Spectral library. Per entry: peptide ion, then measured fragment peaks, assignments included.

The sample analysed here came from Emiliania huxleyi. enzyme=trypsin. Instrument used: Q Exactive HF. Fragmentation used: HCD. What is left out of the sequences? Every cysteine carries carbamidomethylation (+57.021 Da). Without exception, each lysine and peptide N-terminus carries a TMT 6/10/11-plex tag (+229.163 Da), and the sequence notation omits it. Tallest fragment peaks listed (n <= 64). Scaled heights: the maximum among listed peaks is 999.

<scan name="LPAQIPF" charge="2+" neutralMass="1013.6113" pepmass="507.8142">
<peaks>
<ion mz="101.0715" intensity="60" ann="imm(Q)"/>
<ion mz="104.1075" intensity="13"/>
<ion mz="120.0812" intensity="75" ann="imm(F)"/>
<ion mz="136.0759" intensity="32"/>
<ion mz="141.1025" intensity="24" ann="int PA-CO"/>
<ion mz="155.0818" intensity="45"/>
<ion mz="159.0767" intensity="15"/>
<ion mz="166.0865" intensity="35" ann="y1"/>
<ion mz="169.0974" intensity="42" ann="int PA"/>
<ion mz="173.1498" intensity="32"/>
<ion mz="175.1191" intensity="26"/>
<ion mz="175.1566" intensity="10"/>
<ion mz="176.1598" intensity="40"/>
<ion mz="184.0736" intensity="16"/>
<ion mz="186.1240" intensity="16"/>
<ion mz="186.1531" intensity="32"/>
<ion mz="187.0716" intensity="10"/>
<ion mz="188.1598" intensity="35"/>
<ion mz="197.1287" intensity="17"/>
<ion mz="198.0878" intensity="11"/>
<ion mz="206.6601" intensity="21"/>
<ion mz="217.1339" intensity="43"/>
<ion mz="220.6574" intensity="33"/>
<ion mz="229.1673" intensity="27"/>
<ion mz="229.1866" intensity="13"/>
<ion mz="230.1705" intensity="690" ann="intact tag"/>
<ion mz="248.1811" intensity="77"/>
<ion mz="263.1393" intensity="999" ann="y2"/>
<ion mz="263.1921" intensity="10"/>
<ion mz="269.1610" intensity="12"/>
<ion mz="273.2128" intensity="11"/>
<ion mz="287.1819" intensity="27"/>
<ion mz="297.1560" intensity="102" ann="int PAQ"/>
<ion mz="315.2596" intensity="262" ann="a1"/>
<ion mz="317.2025" intensity="10"/>
<ion mz="329.2385" intensity="10"/>
<ion mz="342.2508" intensity="32"/>
<ion mz="343.2546" intensity="677" ann="b1"/>
<ion mz="351.1902" intensity="11"/>
<ion mz="358.2289" intensity="12"/>
<ion mz="359.2135" intensity="11"/>
<ion mz="376.2759" intensity="57"/>
<ion mz="377.2391" intensity="17"/>
<ion mz="382.2456" intensity="12"/>
<ion mz="433.2973" intensity="17"/>
<ion mz="440.3076" intensity="40" ann="b2"/>
<ion mz="448.2753" intensity="12"/>
<ion mz="483.3496" intensity="50" ann="a3"/>
<ion mz="489.2672" intensity="12"/>
<ion mz="489.3604" intensity="12"/>
<ion mz="511.3447" intensity="205" ann="b3"/>
<ion mz="512.3035" intensity="13"/>
<ion mz="528.3714" intensity="106"/>
<ion mz="559.2920" intensity="22"/>
<ion mz="563.3032" intensity="14"/>
<ion mz="573.3568" intensity="45"/>
<ion mz="611.4086" intensity="104" ann="a4"/>
<ion mz="616.3134" intensity="12"/>
<ion mz="630.3306" intensity="34"/>
<ion mz="632.3459" intensity="14"/>
<ion mz="638.3995" intensity="11"/>
<ion mz="639.4033" intensity="285" ann="b4"/>
<ion mz="724.4928" intensity="22" ann="a5"/>
<ion mz="752.4872" intensity="20" ann="b5"/>
</peaks>
</scan>
Posterior probability: 95%